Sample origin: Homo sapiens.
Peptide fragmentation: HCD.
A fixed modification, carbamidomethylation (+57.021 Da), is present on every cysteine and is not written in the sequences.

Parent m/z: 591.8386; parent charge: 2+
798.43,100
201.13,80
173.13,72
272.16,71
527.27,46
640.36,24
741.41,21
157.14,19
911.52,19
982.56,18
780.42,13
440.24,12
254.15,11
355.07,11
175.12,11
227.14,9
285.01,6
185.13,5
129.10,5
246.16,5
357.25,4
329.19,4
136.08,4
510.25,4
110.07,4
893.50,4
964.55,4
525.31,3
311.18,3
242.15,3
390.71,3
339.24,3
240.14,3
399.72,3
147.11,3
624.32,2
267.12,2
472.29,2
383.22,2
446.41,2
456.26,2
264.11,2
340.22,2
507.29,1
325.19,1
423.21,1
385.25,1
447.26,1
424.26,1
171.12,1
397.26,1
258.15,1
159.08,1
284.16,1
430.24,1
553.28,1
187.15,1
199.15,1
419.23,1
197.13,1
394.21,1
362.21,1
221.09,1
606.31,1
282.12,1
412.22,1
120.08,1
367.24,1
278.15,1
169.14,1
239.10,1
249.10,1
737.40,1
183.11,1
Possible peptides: {"SLAIGTISGHAR": "99%"}
Elemental formula: C50H87N17O16; Calculated mass: 1181.6517 Da; Precursor mass error: +9.3 ppm; Explained intensity: 88%; Backbone bonds with an ion: 10 of 11; Source protein: Arginase-2, mitochondrial (ARG2, P78540); Residues the ladder does not order: S1-L2
Interpreted peaks: 175.12 y1, 246.16 y2, 383.22 y3, 440.24 y4, 527.27 y5, 640.36 y6, 741.41 y7, 798.43 y8, 399.72 y8^2, 911.52 y9, 456.26 y9^2, 982.56 y10, 201.13 b2, 272.16 b3, 385.25 b4, 423.21 y4-NH3, 510.25 y5-NH3, 362.21 y7-H2O^2, 780.42 y8-H2O, 390.71 y8-H2O^2, 893.50 y9-H2O, 447.26 y9-H2O^2, 964.55 y10-H2O, 183.11 b2-H2O, 254.15 b3-H2O, 367.24 b4-H2O, 424.26 b5-H2O, 525.31 b6-H2O, 173.13 a2, 357.25 a4, 157.14 internal LA-CO, 159.08 internal GT, 171.12 internal IG, 185.13 internal LA, 240.14 internal ISG-H2O, 242.15 internal AIG, 258.15 internal ISG, 264.11 internal SGH-H2O, 282.12 internal SGH, 110.07 Imm-H